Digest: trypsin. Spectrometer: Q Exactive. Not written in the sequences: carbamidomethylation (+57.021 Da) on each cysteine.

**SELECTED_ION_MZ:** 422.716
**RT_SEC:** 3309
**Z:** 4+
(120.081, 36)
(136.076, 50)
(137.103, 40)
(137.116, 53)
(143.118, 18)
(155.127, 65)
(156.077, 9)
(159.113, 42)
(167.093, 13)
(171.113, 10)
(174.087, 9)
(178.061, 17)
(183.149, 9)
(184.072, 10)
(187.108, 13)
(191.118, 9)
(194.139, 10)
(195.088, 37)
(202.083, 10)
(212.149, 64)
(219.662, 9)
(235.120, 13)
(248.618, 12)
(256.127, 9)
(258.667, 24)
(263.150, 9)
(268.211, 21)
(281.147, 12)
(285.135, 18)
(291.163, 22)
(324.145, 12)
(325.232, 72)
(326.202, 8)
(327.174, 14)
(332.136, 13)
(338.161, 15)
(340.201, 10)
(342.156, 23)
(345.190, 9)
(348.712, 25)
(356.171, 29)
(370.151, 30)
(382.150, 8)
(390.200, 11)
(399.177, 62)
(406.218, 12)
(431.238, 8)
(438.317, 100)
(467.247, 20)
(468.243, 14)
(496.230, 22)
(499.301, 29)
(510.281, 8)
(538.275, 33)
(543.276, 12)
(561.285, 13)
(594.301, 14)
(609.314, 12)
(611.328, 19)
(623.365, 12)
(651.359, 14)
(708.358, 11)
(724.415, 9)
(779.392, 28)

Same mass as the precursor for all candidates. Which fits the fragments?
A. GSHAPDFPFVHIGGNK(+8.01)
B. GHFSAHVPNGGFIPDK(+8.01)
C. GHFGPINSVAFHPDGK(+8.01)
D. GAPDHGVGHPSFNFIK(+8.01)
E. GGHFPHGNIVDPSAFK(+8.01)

Pick C, GHFGPINSVAFHPDGK(+8.01). Looking at matched b and y ions, we get 1 for A, 3 for B, 14 for C, 3 for D and 4 for E.

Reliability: near certain
Peak identities: 120.081 (F immonium), 137.116 (y1-H2O), 155.127 (y1), 167.093 (a2), 194.139 (y2-H2O), 195.088 (b2), 212.149 (y2), 248.618 (b5++), 281.147 (y5++), 324.145 (b3-H2O), 327.174 (y3), 342.156 (b3), 356.171 (int(AFH)), 390.200 (y7++), 399.177 (b4), 406.218 (y4-H2O), 496.230 (b5), 543.276 (y5-H2O), 561.285 (y5), 609.314 (b6), 708.358 (y6), 779.392 (y7)